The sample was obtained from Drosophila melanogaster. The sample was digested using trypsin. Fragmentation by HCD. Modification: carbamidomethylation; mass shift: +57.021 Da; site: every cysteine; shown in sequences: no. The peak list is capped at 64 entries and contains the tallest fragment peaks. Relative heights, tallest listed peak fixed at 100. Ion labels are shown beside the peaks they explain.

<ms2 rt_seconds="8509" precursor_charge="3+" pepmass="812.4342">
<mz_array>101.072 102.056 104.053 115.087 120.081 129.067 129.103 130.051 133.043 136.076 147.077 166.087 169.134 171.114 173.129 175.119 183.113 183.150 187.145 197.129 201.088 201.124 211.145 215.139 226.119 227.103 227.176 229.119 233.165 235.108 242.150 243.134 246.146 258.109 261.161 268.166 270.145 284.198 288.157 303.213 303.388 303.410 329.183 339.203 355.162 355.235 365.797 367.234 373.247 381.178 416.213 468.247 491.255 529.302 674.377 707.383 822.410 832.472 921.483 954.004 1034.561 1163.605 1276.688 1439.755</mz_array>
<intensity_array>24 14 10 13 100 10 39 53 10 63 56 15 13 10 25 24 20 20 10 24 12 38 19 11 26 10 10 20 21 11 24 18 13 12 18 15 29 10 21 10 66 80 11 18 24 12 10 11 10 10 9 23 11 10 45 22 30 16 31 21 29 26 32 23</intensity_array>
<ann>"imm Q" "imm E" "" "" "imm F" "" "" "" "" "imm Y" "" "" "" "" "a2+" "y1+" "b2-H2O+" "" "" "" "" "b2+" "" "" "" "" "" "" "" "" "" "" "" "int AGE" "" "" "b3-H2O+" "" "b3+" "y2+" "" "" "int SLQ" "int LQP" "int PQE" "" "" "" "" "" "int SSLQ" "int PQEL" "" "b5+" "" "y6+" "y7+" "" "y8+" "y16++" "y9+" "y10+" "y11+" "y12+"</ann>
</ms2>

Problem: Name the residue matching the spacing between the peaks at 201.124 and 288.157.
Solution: With a residue mass of 87.032, serine (S) matches the gap of 87.033.

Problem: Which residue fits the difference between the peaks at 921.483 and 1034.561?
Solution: The residue matching the gap of 113.078 is leucine or isoleucine (L/I), residue mass 113.084.

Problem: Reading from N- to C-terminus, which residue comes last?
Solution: That is arginine (R).

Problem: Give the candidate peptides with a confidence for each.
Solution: ISSLQPQELYIELVDFAGEKR - secure

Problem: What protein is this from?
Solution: Uncharacterized protein, isoform B (AAF57948, A0A0B4K7T3), residues 113 to 133; the same sequence is also encoded elsewhere (other genes: 2).

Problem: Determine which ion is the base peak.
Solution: Ion: imm F. m/z: 120.081. Corresponds to the immonium ion of phenylalanine.

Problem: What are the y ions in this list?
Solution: y1, y2, y6, y7, y8, y9, y10, y11, y12 and y16.